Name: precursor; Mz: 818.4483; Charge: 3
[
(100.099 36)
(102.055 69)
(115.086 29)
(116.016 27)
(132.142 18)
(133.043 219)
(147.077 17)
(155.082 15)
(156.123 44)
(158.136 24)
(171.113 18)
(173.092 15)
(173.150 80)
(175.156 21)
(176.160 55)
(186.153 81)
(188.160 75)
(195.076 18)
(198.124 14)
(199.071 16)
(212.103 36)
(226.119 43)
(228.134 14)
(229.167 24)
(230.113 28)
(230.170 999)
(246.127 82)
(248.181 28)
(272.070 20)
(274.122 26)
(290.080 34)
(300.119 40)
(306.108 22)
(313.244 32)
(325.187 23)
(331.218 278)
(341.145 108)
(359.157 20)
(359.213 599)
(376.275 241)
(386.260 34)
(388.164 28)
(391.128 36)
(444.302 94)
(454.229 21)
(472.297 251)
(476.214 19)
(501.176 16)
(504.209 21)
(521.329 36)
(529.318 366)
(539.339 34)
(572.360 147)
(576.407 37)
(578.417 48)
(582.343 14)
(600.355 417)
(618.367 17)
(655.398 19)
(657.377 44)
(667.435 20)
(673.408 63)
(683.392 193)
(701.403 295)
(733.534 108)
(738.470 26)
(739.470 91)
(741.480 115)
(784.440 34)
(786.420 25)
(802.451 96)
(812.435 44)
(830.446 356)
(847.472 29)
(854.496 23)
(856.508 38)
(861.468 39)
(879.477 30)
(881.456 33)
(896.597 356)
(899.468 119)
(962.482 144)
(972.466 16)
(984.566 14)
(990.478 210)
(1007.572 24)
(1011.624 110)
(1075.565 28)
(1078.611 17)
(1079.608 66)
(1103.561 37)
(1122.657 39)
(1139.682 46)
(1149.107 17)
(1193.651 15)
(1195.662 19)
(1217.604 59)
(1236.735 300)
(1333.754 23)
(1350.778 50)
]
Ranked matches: {"[TMT6plex]-ELGATEC[Carbamidomethyl]INPQDYK[TMT6plex]K[TMT6plex]": "very strong"}
Modifications: a TMT 6/10/11-plex tag on the N-terminus, carbamidomethylation on C7, a TMT 6/10/11-plex tag on K14 and a TMT 6/10/11-plex tag on K15
Theoretical neutral mass: 2452.3240 Da
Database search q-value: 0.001
Measured neutral mass: 2452.323 Da
Order taken from the database: none
Peak identities: [(102.06, "E immonium"), (133.04, "C(cam) immonium"), (155.08, "int(AT-H2O)"), (171.11, "int(LG)"), (173.09, "int(AT)"), (198.12, "int(PQ-CO)"), (212.10, "int(NP)"), (226.12, "int(PQ)"), (228.13, "int(IN)"), (230.11, "int(GAT)"), (230.17, "whole tag"), (246.13, "int(C[Carbamidomethyl]I-CO)"), (272.07, "int(EC[Carbamidomethyl]-H2O)"), (274.12, "int(C[Carbamidomethyl]I)"), (290.08, "int(EC[Carbamidomethyl])"), (325.19, "int(INP)"), (331.22, "a1"), (341.15, "int(PQD)"), (359.16, "int(GATE)"), (359.21, "b1"), (376.28, "y1"), (388.16, "int(C[Carbamidomethyl]IN)"), (391.13, "int(TEC[Carbamidomethyl])"), (444.30, "a2"), (472.30, "b2"), (504.21, "int(TEC[Carbamidomethyl]I)"), (521.33, "int(YK[TMT6plex])"), (529.32, "b3"), (572.36, "a4"), (582.34, "b4-H2O"), (600.36, "b4"), (673.41, "a5"), (683.39, "b5-H2O"), (701.40, "b5"), (733.53, "y2"), (802.45, "a6"), (830.45, "b6"), (861.47, "int(PQDYK[TMT6plex])"), (896.60, "y3"), (962.48, "a7"), (972.47, "b7-H2O"), (990.48, "b7"), (1011.62, "y4"), (1075.57, "a8"), (1103.56, "b8"), (1122.66, "y5-NH3"), (1139.68, "y5"), (1217.60, "b9"), (1236.74, "y6"), (1333.75, "y7-NH3"), (1350.78, "y7")]

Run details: The analysed material came from Homo sapiens. Sample details: material: secretome (cell culture supernatant). The protease used was trypsin. MS/MS acquired on Q Exactive.